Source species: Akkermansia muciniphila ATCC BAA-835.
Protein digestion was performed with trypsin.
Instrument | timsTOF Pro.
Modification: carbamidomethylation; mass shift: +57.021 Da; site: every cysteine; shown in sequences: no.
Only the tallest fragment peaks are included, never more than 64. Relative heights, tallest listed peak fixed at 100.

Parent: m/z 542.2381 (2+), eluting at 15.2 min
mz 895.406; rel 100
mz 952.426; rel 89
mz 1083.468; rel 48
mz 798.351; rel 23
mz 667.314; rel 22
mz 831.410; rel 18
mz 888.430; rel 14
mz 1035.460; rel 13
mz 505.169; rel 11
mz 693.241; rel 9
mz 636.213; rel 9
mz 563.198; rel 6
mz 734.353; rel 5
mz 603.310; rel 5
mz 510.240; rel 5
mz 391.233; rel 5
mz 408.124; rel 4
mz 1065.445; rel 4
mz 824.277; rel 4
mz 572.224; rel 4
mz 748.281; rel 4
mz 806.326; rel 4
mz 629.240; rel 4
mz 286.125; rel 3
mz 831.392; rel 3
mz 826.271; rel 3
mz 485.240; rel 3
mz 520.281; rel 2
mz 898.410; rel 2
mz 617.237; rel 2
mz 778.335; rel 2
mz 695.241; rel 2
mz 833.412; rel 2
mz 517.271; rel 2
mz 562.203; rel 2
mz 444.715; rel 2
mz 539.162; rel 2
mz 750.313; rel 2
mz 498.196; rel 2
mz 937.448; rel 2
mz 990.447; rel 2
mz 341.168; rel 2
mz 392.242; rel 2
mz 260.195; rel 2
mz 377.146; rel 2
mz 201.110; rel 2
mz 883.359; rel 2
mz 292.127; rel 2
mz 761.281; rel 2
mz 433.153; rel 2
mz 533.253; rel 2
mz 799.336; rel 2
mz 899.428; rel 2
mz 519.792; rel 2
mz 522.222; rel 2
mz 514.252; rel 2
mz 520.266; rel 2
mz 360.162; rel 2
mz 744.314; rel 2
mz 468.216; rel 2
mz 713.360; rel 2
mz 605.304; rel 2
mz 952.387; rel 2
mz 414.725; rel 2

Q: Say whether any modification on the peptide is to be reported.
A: The answer is yes: oxidation on M5.

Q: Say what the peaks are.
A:
- 260.195: y2
- 391.233: y3
- 520.281: y4
- 667.314: y5
- 798.351: y6
- 895.406: y7
- 952.426: y8
- 286.125: b3
- 693.241: b6
- 824.277: b7
- 603.310: y5-CH4SO
- 734.353: y6-CH4SO
- 831.410: y7-CH4SO
- 888.430: y8-CH4SO
- 629.240: b6-CH4SO
- 510.240: precursor-CH4SO 2+
- 1083.468: precursor
- 408.124: int MM[+15.9949]E
- 433.153: int GPMM[+15.9949]
- 539.162: int MM[+15.9949]EM
- 636.213: int PMM[+15.9949]EM

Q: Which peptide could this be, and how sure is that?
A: MGPMM[+15.9949]EMIK
Certainty: high

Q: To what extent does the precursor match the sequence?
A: A theoretical m/z of 542.2389 puts the error at -1.5 ppm.

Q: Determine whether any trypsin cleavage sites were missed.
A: Zero.

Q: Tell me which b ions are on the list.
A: b3, b6 and b7.

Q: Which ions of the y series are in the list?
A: y2, y3, y4, y5, y6, y7 and y8.